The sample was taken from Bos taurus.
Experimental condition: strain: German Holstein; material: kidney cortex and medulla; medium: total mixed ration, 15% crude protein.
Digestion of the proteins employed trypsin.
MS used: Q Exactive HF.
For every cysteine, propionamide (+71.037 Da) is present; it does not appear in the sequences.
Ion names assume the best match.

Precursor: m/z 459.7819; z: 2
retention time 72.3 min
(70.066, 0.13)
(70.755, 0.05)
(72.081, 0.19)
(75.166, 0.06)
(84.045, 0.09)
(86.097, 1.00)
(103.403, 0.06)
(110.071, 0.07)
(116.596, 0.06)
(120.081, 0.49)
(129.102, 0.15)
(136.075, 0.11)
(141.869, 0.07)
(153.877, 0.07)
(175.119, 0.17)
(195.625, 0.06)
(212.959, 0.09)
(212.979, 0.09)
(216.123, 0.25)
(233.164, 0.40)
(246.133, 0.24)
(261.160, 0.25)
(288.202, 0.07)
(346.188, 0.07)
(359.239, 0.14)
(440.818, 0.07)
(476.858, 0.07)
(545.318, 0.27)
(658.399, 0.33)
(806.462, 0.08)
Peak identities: imm(L/I) (86.097) | imm(F) (120.081) | a2 (233.164) | y5 (658.399) | y4 (545.318) | b2 (261.160) | y1 (175.119) | y3 (359.239) | y2 (288.202)
Peptide call: LFIWALR, probability 98%
Modifications: none | Chemical formula: C47H71N11O8 | Theoretical neutral mass: 917.5487 Da | Matched intensity: 59% | Bonds covered: 5 of 6 | Order taken from the database: L1-F2